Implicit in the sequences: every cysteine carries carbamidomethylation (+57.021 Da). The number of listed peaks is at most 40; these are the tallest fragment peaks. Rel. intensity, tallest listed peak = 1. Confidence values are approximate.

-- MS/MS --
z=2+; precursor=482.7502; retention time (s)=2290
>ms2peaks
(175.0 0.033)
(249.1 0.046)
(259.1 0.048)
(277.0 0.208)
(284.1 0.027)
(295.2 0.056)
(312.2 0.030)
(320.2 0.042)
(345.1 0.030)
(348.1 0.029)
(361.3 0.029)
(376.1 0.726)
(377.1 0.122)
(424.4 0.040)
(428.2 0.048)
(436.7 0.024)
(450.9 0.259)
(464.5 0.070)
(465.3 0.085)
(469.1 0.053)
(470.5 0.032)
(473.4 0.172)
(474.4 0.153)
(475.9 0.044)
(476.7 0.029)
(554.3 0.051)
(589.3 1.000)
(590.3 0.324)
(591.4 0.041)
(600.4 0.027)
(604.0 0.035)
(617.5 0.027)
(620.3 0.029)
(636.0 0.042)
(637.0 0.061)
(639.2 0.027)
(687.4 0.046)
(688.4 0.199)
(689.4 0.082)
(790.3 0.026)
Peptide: M(ox)EVPFAVR (prob. 99%)
Modifications: oxidation on M1; Molecular formula: C43H69N11O12S; Theoretical neutral mass: 963.4848 Da; Error: +1.1 ppm; Source protein: Glia-derived nexin (Serpine2, Q07235); Protein positions: 122-129; Observed mass: 963.486 Da
Identified fragments: 589.3 (y5) | 376.1 (b3) | 590.3 (y5 M+1) | 277.0 (b2) | 688.4 (y6) | 473.4 (prec-H2O 2+) | 377.1 (b3 M+1) | 689.4 (y6 M+1) | 295.2 (y5 2+) | 259.1 (b2-H2O) | 249.1 (a2) | 175.0 (y1) | 345.1 (y3) | 348.1 (a3) | 620.3 (b5) | 790.3 (b7)

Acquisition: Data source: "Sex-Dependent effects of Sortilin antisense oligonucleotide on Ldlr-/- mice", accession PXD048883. Sample species: Mus musculus. Sample details: material: aortic arch; genotype: Ldlr knockout; medium: high-fat diet; time: 15 weeks of treatment; treatment: control antisense oligonucleotide (ASO-CT). Digested with trypsin. The fragmentation method was CID, and the measurements were made on Orbitrap Fusion Lumos. Expect fragment mass errors of up to 0.5 m/z.